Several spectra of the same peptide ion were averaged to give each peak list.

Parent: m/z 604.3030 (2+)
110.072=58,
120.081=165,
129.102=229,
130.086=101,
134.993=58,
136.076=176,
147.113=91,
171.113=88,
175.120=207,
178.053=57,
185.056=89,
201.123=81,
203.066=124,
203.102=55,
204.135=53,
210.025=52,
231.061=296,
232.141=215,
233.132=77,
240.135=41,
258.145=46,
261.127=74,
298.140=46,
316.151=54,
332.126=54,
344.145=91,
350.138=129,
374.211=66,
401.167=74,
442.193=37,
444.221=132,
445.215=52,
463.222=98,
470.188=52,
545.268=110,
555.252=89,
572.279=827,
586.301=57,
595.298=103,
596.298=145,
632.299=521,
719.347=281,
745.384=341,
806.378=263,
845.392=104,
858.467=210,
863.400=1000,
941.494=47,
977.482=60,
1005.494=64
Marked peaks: 175.120 y1, 203.102 b2, 232.141 y2, 332.126 b3-H2O, 350.138 b3, 374.211 int. M[Oxidation]LL, 401.167 int. STPD, 444.221 y4, 445.215 b4-H2O, 463.222 b4, 545.268 y5, 595.298 prec-H2O^2, 632.299 y6, 745.384 y7, 858.467 y8, 941.494 y9-CH4SO, 1005.494 y9
Best hit: TTM[Oxidation]LLSTPDGR
Posterior probability: 99%
Runners-up: n/a
Modified residues: oxidation on M3; Calculated monoisotopic mass: 1206.5914 Da; Bonds covered: 8 of 10; Organism: Escherichia coli; Order not fixed by the main ion series: P8-D9

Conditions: Origin (species): Escherichia coli. Precursor fragmentation: HCD.